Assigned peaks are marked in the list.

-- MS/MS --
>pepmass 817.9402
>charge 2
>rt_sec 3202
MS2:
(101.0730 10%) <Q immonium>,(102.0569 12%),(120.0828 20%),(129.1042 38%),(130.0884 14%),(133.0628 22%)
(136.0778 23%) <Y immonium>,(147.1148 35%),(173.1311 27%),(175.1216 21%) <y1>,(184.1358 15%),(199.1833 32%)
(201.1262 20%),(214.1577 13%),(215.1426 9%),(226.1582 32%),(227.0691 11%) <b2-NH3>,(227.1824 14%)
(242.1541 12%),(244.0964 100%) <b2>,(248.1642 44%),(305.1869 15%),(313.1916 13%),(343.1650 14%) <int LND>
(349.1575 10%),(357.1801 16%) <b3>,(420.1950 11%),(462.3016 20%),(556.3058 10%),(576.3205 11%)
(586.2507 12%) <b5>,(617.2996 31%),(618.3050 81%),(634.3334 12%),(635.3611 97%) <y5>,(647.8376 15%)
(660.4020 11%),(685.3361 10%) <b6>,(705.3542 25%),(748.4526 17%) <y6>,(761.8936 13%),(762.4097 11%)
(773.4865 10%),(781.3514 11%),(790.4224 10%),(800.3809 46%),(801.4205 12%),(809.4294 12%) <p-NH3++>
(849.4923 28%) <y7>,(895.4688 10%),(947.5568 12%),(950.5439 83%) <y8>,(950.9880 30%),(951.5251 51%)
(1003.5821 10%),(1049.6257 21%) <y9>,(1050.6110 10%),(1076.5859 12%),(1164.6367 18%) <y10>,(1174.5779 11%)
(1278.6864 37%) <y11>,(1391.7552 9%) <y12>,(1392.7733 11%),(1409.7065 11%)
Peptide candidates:
  DQLNDVTTLPYSIR (prob. 0.90)
Modified residues: none | Chemical formula: C71H115N19O25 | Intensity explained: 38% | Backbone bonds with an ion: 9 of 13 | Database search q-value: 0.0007 | Neutral mass: 1633.866 Da

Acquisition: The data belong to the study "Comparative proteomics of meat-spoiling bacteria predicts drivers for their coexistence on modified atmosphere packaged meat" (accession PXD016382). Experimental condition: material: bacterial cells; medium: meat simulation medium; time: exponential growth phase. Enzymatic digestion was performed using trypsin. The mass spectrometer used was Q Exactive HF-X, with HCD as the fragmentation method.